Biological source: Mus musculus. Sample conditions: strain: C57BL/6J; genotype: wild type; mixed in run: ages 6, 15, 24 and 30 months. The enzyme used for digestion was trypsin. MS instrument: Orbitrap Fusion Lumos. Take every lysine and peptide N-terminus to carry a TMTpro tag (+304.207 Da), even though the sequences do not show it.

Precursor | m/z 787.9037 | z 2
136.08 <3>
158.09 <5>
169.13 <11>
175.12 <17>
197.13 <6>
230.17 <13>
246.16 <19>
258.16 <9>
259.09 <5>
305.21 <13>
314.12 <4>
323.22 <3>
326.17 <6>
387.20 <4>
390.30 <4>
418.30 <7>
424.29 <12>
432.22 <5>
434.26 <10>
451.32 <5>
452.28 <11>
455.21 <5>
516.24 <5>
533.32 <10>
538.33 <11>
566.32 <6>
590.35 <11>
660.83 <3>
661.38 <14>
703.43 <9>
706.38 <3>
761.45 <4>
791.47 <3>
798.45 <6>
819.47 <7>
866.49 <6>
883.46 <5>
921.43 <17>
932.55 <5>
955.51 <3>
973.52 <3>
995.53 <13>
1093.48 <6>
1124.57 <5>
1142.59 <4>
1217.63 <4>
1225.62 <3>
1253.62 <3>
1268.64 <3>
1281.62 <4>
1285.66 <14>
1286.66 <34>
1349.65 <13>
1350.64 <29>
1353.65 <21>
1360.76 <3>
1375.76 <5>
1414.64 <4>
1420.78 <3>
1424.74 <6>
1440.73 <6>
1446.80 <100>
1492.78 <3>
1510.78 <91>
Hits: {"FNM[Oxidation]GLLM[Oxidation]GEAR": "90%"}
Molecular formula: C61[13C]7H112N16[15N]2O20S2; Monoisotopic mass: 1573.7917 Da; Precursor error: +0.7 ppm; Matched intensity: 18%; Cleavages seen: 6 of 10; Measured neutral mass: 1573.793 Da; Stretches of unproven order: M3-L5, L6-M7, G8-E9
Annotation: 158.09 (y1-NH3) | 175.12 (y1) | 246.16 (y2) | 305.21 (tag ion) | 424.29 (a1) | 432.22 (y4) | 452.28 (b1) | 538.33 (a2) | 566.32 (b2) | 706.38 (b4-CH4SO) | 798.45 (y8-CH4SO) | 819.47 (b5-CH4SO) | 883.46 (b5) | 932.55 (b6-CH4SO)